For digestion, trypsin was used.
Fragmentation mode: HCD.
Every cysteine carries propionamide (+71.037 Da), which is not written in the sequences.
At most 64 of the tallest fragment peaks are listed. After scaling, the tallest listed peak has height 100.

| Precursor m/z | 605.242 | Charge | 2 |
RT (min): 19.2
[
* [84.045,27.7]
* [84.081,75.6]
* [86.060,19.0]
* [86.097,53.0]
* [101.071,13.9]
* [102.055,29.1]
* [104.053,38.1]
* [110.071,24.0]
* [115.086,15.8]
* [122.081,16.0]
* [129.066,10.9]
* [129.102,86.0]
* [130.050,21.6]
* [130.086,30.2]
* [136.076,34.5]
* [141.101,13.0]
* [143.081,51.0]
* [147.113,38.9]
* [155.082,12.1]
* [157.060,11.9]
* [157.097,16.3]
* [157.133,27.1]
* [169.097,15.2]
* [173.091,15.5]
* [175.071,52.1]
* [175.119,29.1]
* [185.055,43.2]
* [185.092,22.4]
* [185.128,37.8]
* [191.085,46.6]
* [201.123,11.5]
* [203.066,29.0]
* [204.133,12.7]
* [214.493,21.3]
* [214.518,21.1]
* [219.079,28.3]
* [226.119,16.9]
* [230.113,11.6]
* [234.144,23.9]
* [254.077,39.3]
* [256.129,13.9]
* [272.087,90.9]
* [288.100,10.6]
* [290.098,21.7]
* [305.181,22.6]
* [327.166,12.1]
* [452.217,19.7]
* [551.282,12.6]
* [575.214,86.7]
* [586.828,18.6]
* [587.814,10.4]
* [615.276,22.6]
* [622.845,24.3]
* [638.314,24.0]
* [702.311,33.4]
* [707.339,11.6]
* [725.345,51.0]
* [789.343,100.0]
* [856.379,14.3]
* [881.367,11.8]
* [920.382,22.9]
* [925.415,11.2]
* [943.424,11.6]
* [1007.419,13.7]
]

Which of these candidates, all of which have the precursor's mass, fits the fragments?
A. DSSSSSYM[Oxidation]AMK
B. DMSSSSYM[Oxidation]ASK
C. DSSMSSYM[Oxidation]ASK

It is C, DSSMSSYM[Oxidation]ASK.

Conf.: 0.99
Peak assignments: y_1 = 147.113, y_2 = 234.144, y_3 = 305.181, y_4 = 452.217, y_5 = 615.276, y_6 = 702.311, y_7 = 789.343, y_8 = 920.382, y_9 = 1007.419, b_2 = 203.066, b_3 = 290.098, y_1-H2O = 129.102, y_1-NH3 = 130.086, y_5-CH4SO = 551.282, y_6-CH4SO = 638.314, y_7-CH4SO = 725.345, y_9-CH4SO = 943.424, b_2-H2O = 185.055, b_3-H2O = 272.087, a_2 = 175.071, immonium K-NH3 = 84.081, immonium M = 104.053, immonium Y = 136.076